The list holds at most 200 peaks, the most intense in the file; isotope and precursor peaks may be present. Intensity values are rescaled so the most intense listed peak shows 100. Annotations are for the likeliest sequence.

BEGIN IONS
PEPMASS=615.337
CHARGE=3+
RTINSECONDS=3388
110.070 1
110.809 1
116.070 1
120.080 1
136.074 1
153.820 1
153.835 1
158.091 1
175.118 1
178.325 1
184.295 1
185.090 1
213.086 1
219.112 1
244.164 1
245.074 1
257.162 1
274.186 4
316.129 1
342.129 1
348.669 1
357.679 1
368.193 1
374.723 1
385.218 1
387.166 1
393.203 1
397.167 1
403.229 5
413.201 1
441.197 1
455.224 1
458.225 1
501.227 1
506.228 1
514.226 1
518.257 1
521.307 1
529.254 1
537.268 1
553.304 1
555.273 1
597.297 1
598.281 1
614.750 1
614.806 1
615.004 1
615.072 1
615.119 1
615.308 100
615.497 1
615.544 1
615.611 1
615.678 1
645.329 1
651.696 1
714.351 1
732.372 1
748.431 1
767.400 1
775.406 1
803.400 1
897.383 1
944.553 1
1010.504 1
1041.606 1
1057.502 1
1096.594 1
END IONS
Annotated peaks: {"175.118": "y1 +R", "748.431": "y6", "374.723": "y6++", "944.553": "y8 +PV", "1041.606": "y9 +P", "521.307": "y9++", "158.091": "b3++ +RGT", "645.329": "b7", "732.372": "b8 +S", "803.400": "b9 +A", "714.351": "b8-H2O", "357.679": "b8-H2O++", "393.203": "b9-H2O++", "775.406": "a9", "136.074": "imm Y"}
First choice: RGTASTASAPPVPSYILR [strong]
PTMs: none
Formula: C81H134N24O25
From protein: ASTRA-associated protein 1 (FGENESH: predicted gene_3.59, A0A0K3CAS3)
Species: Rhodotorula toruloides
Neutral mass: 1842.989 Da
Order not fixed by the main ion series: R1-T3, A4-A7, P11-V12, P13-L17

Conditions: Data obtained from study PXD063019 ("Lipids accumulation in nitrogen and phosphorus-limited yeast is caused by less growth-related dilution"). The study's record names Yarrowia lipolytica and Rhodotorula toruloides. Recorded for this sample: strain: IFO0880; material: cells; method: label-free data-dependent acquisition, Orbitrap Fusion Lumos. Digest: trypsin. The method of fragmentation was HCD.